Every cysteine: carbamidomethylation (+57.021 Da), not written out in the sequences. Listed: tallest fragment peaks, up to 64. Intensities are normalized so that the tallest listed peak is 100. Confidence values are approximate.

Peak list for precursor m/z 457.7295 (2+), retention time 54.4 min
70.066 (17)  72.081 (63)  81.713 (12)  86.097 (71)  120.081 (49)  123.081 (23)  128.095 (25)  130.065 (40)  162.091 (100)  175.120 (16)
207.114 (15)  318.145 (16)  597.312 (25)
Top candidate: GM(+15.99)LDHIGR (90%)
Error: +0.5 ppm; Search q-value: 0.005; Source protein: SLIT and NTRK-like protein 3 (SLITRK3, O94933); Observed mass: 913.444 Da
Fragment matches: 175.120 -> y1; 597.312 -> y5; 318.145 -> b3; 86.097 -> immonium L/I

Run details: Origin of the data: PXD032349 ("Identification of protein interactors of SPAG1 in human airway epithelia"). The sample under study is from Homo sapiens. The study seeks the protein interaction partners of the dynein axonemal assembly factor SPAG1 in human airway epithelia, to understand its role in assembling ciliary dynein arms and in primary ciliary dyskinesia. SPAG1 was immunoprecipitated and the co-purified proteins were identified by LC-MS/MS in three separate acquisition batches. The digestion used trypsin. MS instrument: Q Exactive HF | fragmentation: HCD.